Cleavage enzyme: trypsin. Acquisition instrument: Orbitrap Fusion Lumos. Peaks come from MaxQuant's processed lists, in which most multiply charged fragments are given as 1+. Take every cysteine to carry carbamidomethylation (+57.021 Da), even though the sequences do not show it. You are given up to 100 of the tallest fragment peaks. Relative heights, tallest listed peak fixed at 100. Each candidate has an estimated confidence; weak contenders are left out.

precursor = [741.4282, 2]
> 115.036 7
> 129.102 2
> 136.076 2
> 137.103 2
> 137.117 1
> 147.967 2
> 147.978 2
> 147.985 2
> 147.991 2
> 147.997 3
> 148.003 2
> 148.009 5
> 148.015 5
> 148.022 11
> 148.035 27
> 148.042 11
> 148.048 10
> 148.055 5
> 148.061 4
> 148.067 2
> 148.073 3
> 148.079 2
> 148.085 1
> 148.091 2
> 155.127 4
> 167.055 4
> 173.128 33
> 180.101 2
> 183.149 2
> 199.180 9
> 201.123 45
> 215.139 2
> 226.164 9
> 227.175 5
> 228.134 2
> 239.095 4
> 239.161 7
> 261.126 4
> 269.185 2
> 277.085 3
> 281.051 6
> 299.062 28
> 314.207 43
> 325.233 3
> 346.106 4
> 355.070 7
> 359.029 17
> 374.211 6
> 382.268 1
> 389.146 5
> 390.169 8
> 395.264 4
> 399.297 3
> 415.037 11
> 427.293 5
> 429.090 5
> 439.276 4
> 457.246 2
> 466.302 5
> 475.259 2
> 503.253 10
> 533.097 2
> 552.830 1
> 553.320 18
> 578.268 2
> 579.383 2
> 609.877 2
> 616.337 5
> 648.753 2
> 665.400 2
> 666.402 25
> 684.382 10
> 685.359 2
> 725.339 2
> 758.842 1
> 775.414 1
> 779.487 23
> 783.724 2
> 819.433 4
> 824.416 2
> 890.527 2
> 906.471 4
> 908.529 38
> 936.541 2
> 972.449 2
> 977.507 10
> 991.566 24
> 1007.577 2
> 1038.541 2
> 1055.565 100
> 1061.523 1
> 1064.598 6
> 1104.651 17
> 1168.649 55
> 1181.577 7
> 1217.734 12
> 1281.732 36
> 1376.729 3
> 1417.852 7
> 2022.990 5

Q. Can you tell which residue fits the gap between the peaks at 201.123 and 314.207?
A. The residue matching the gap of 113.084 is leucine or isoleucine (L/I), residue mass 113.084.

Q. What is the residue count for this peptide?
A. Number of residues: 13.

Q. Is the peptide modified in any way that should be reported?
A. Yes. On the peptide: oxidation on M5 and a heavy SILAC label on K13.

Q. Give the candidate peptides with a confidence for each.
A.
  TVLIM[+15.9949]ELINNVAK[+8.0142] - very high, 99%

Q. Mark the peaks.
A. {"y1-H2O+": 137.117, "y1+": 155.127, "a2+": 173.128, "internal-LI-CO": 199.180, "b2+": 201.123, "y2+": 226.164, "internal-LI": 227.175, "internal-IN": 228.134, "internal-IM[+15.9949]": 261.126, "internal-M[+15.9949]E": 277.085, "b3+": 314.207, "y3+": 325.233, "internal-LIM[+15.9949]": 374.211, "internal-IM[+15.9949]E": 390.169, "a4+": 399.297, "b4+": 427.293, "y4+": 439.276, "internal-LIM[+15.9949]E": 503.253, "y5+": 553.320, "y6+": 666.402, "b6-H2O+": 685.359, "y7+": 779.487, "y8-H2O+": 890.527, "y8+": 908.529, "y9-CH4SO+": 991.566, "y9-NH3+": 1038.541, "y9+": 1055.565, "y10-CH4SO+": 1104.651, "y10+": 1168.649, "y11-CH4SO+": 1217.734, "y11+": 1281.732}

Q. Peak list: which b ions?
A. b2, b3 and b4.

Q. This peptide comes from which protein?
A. ATP synthase F(1) complex subunit beta, mitochondrial (ATP5F1B, P06576), residues 213 to 225.